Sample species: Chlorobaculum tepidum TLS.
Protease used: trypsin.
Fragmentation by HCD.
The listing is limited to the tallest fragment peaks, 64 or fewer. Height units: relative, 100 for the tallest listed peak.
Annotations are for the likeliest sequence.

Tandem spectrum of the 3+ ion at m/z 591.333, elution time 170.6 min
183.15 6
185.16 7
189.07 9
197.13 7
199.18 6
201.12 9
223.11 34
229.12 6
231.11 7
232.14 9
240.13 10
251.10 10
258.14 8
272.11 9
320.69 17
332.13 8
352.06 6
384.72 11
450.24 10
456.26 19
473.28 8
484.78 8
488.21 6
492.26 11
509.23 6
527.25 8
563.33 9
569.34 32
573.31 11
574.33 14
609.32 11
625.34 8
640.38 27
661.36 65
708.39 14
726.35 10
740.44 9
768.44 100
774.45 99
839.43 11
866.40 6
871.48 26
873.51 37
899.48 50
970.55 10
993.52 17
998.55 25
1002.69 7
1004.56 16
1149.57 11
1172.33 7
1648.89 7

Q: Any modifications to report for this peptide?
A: No reportable modification.

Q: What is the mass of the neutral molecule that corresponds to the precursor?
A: Computed: 1770.977 Da. Method: (m/z − 1.00728) × 3.

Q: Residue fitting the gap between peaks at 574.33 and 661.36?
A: Gap: 87.03 | Match: serine (S) | Residue mass: 87.03

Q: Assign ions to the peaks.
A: 768.44 is b7 | 774.45 is y7 | 661.36 is y6 | 899.48 is b8 | 873.51 is y8 | 569.34 is b5 | 640.38 is b6 | 871.48 is a8 | 998.55 is b9 | 456.26 is b4 | 320.69 is b6++ | 1004.56 is y9 | 574.33 is y5 | 384.72 is b7++ | 970.55 is a9 | 450.24 is b8++ | 232.14 is y2 | 201.12 is internal-LS | 740.44 is a7 | 473.28 is y4 | 231.11 is internal-MV | 229.12 is internal-LD

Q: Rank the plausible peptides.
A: RALDLAQMVLSTQLGR (high, 99%)

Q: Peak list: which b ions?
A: b4, b5, b6, b7, b8 and b9.

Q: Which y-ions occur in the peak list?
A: y2, y4, y5, y6, y7, y8 and y9.